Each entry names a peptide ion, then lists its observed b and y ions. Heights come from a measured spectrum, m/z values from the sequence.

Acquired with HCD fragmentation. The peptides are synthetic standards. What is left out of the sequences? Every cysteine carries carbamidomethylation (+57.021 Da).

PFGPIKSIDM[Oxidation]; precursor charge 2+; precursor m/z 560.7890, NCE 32
166.053 : 619 (y1); 245.128 : 460 (b2); 281.080 : 310 (y2); 302.150 : 240 (b3); 410.218 : 170 (y7++); 481.196 : 70 (y4)
512.287 : 90 (b5); 609.291 : 360 (y5); 640.382 : 60 (b6); 722.375 : 40 (y6); 727.414 : 40 (b7); 819.428 : 240 (y7)
840.498 : 70 (b8); 876.450 : 999 (y8); 955.525 : 180 (b9); 1023.518 : 440 (y9)

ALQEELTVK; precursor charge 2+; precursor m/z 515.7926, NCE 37
147.113 : 849 (y1); 185.128 : 739 (b2); 246.181 : 579 (y2); 313.187 : 120 (b3); 347.229 : 989 (y3); 460.313 : 609 (y4)
589.356 : 569 (y5); 718.398 : 999 (y6); 846.457 : 819 (y7); 959.541 : 40 (y8)

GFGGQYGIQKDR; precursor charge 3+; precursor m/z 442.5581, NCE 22
205.097 : 70 (b2); 440.238 : 30 (y7++); 504.267 : 10 (y8++); 532.778 : 70 (y9++); 546.299 : 10 (y4); 561.289 : 999 (y10++)
716.405 : 20 (y6)

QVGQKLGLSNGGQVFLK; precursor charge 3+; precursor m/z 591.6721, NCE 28
147.113 : 295 (y1); 228.134 : 159 (b2); 260.197 : 216 (y2); 285.156 : 148 (b3); 374.721 : 11 (y7++); 407.265 : 261 (y3)
413.214 : 11 (b4); 431.743 : 23 (y8++); 475.259 : 23 (y9++); 506.334 : 148 (y4); 513.291 : 23 (b10++); 634.392 : 91 (y5)
680.901 : 272 (y13++); 691.414 : 193 (y6); 744.930 : 57 (y14++); 748.435 : 693 (y7); 773.441 : 999 (y15++); 822.975 : 136 (y16++)
862.478 : 375 (y8); 949.510 : 375 (y9); 1062.594 : 23 (y10); 1119.616 : 182 (y11); 1232.700 : 79 (y12)

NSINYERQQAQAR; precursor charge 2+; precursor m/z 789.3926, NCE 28
175.119 : 559 (y1); 202.082 : 220 (b2); 246.156 : 110 (y2); 315.166 : 230 (b3); 374.215 : 70 (y3); 429.239 : 999 (y7++)
445.252 : 140 (y4); 567.270 : 50 (b9++); 573.310 : 140 (y5); 575.292 : 120 (y9++); 592.273 : 40 (b5); 602.789 : 40 (b10++)
688.855 : 60 (y11++); 701.369 : 260 (y6); 702.337 : 60 (b12++); 732.371 : 60 (y12++); 857.470 : 120 (y7); 877.416 : 170 (b7)
1005.475 : 110 (b8); 1133.533 : 210 (b9); 1204.571 : 160 (b10); 1332.629 : 150 (b11); 1403.666 : 370 (b12)

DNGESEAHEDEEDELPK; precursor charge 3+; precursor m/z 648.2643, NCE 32
147.113 : 90 (y1); 230.077 : 270 (b2); 244.166 : 999 (y2); 287.099 : 100 (b3); 357.250 : 90 (y3); 486.292 : 100 (y4)
601.319 : 90 (y5); 620.770 : 320 (y10++); 656.289 : 210 (y11++); 720.810 : 90 (y12++); 730.362 : 70 (y6); 764.326 : 689 (y13++)
828.847 : 90 (y14++); 857.358 : 519 (y15++); 859.404 : 60 (y7); 974.431 : 180 (y8); 1103.474 : 200 (y9); 1240.533 : 100 (y10)
1311.570 : 20 (y11)

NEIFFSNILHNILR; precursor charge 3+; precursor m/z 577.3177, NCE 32
175.119 : 150 (y1); 244.093 : 999 (b2); 288.203 : 80 (y2); 326.698 : 80 (y5++); 357.177 : 370 (b3); 383.240 : 60 (y6++)
401.287 : 60 (y3); 439.782 : 50 (y7++); 496.804 : 100 (y8++); 504.245 : 10 (b4); 515.330 : 290 (y4); 540.320 : 579 (y9++)
613.854 : 679 (y10++); 652.389 : 689 (y5); 687.388 : 889 (y11++); 743.930 : 300 (y12++); 765.473 : 649 (y6); 808.451 : 10 (y13++)
878.557 : 130 (y7); 992.600 : 120 (y8); 1079.632 : 290 (y9); 1226.700 : 110 (y10); 1373.769 : 10 (y11)

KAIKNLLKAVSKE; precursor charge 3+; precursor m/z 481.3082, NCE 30
148.060 : 777 (y1); 200.139 : 111 (b2); 276.155 : 222 (y2); 313.223 : 222 (b3); 331.198 : 278 (y6++); 334.726 : 56 (b6++)
363.187 : 333 (y3); 391.268 : 111 (b7++); 441.318 : 111 (b4); 455.316 : 222 (b8++); 462.256 : 222 (y4); 490.834 : 222 (b9++)
501.303 : 56 (y9++); 533.293 : 722 (y5); 540.369 : 278 (b10++); 565.351 : 388 (y10++); 583.885 : 333 (b11++); 621.893 : 500 (y11++)
647.932 : 388 (b12++); 657.411 : 999 (y12++); 661.388 : 610 (y6); 668.445 : 166 (b6); 774.472 : 111 (y7); 781.529 : 333 (b7)
1001.599 : 111 (y9)

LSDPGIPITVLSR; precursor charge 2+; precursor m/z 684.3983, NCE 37
175.119 : 40 (y1); 201.123 : 30 (b2); 262.151 : 20 (y2); 316.150 : 40 (b3); 375.235 : 30 (y3); 393.248 : 60 (y7++)
470.225 : 70 (b5); 474.303 : 20 (y4); 575.351 : 80 (y5); 583.309 : 50 (b6); 688.435 : 30 (y6); 785.488 : 999 (y7)
898.572 : 20 (y8); 955.594 : 50 (y9); 1052.646 : 150 (y10)

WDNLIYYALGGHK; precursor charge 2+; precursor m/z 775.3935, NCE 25
147.113 : 30 (y1); 284.172 : 30 (y2); 302.114 : 120 (b2); 341.193 : 30 (y3); 398.215 : 120 (y4); 416.156 : 310 (b3)
511.299 : 90 (y5); 529.241 : 350 (b4); 582.336 : 150 (y6); 624.840 : 170 (y11++); 642.325 : 160 (b5); 682.354 : 60 (y12++)
745.399 : 310 (y7); 805.388 : 40 (b6); 908.462 : 999 (y8); 968.451 : 10 (b7); 1021.547 : 589 (y9); 1039.488 : 20 (b8)
1134.631 : 100 (y10); 1152.572 : 10 (b9); 1248.674 : 110 (y11); 1363.700 : 50 (y12); 1403.674 : 20 (b12)

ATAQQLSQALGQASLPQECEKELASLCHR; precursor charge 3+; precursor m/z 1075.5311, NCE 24
372.188 : 91 (b4); 500.246 : 91 (b5); 613.330 : 182 (b6); 672.325 : 45 (y5); 701.832 : 45 (y11++); 743.362 : 45 (y6)
828.421 : 91 (b8); 878.909 : 999 (y14++); 899.458 : 136 (b9); 935.451 : 182 (y15++); 978.967 : 272 (y16++); 1012.542 : 136 (b10)
1014.485 : 272 (y17++); 1078.515 : 136 (y18++); 1107.026 : 772 (y19++); 1163.568 : 363 (y20++); 1197.622 : 45 (b12); 1199.086 : 363 (y21++)
1263.115 : 227 (y22++); 1268.659 : 45 (b13); 1306.631 : 681 (y23++); 1363.173 : 318 (y24++); 1427.203 : 182 (y25++); 1468.775 : 45 (b15)

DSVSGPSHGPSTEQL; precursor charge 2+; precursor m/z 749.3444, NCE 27
132.102 : 145 (y1); 203.066 : 509 (b2); 260.160 : 999 (y2); 302.135 : 527 (b3); 389.167 : 545 (b4); 446.188 : 109 (b5)
461.207 : 54 (b10++); 490.251 : 73 (y4); 504.723 : 36 (b11++); 526.754 : 73 (y10++); 543.241 : 54 (b6); 555.265 : 109 (y11++)
598.781 : 272 (y12++); 619.768 : 236 (b13++); 630.273 : 18 (b7); 648.315 : 145 (y13++); 674.336 : 127 (y6); 683.797 : 418 (b14++)
731.357 : 309 (y7); 767.332 : 200 (b8); 824.353 : 218 (b9); 868.416 : 145 (y8); 921.406 : 254 (b10); 955.448 : 91 (y9)
1008.438 : 345 (b11); 1052.501 : 563 (y10); 1109.522 : 890 (y11); 1196.554 : 872 (y12); 1238.528 : 908 (b13); 1295.623 : 36 (y13)
1366.587 : 54 (b14)

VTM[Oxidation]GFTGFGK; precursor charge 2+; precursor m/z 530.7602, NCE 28
147.113 : 40 (y1); 201.123 : 340 (b2); 204.134 : 120 (y2); 348.159 : 30 (b3); 351.203 : 50 (y3); 405.180 : 20 (b4)
408.224 : 140 (y4); 430.702 : 330 (y8++); 481.226 : 859 (y9++); 509.272 : 230 (y5); 656.340 : 130 (y6); 713.362 : 999 (y7)
860.397 : 789 (y8); 961.445 : 250 (y9)

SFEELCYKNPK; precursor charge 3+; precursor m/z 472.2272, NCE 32
147.113 : 210 (y1); 235.108 : 421 (b2); 244.166 : 894 (y2); 358.208 : 526 (y3); 405.202 : 579 (y6++); 461.744 : 789 (y7++)
486.303 : 368 (y4); 526.266 : 473 (y8++); 590.787 : 999 (y9++); 649.367 : 789 (y5); 664.321 : 158 (y10++); 809.397 : 946 (y6)
922.482 : 473 (y7); 1051.524 : 105 (y8)